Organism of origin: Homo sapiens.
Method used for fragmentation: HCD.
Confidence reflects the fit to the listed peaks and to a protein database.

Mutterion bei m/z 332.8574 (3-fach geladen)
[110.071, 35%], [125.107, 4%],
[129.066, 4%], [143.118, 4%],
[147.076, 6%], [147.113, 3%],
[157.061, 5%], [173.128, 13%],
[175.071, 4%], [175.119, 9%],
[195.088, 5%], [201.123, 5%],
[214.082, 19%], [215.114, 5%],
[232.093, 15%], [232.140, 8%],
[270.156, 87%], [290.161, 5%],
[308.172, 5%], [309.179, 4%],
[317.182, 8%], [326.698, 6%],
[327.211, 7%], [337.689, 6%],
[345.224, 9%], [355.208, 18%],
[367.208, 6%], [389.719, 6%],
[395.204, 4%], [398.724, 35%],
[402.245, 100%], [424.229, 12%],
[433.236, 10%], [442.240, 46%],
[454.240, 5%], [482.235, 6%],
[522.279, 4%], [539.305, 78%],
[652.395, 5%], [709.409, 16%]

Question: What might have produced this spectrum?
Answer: LSSGLHGLGR, secure, 99%

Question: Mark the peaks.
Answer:
110.071 → H immonium
147.076 → internal SS-28
157.061 → internal SS-18
173.128 → a2
175.071 → internal SS
175.119 → y1
195.088 → internal HG
201.123 → b2
214.082 → internal SSG-18
215.114 → y2-17
232.093 → internal SSG
232.140 → y2
270.156 → y5^2
308.172 → internal GLH
326.698 → y6^2
327.211 → y3-18
345.224 → y3
355.208 → y7^2
389.719 → y8-18^2
395.204 → internal SGLH
398.724 → y8^2
402.245 → y4
433.236 → y9-18^2
442.240 → y9^2
522.279 → y5-17
539.305 → y5
709.409 → y7

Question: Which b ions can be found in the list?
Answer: b2.

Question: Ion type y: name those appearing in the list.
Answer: y1, y2, y3, y4, y5, y6, y7, y8 and y9.

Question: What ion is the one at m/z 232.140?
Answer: The peak at m/z 232.140 belongs to y2, i.e. the last 2 residues (GR), charge 1+.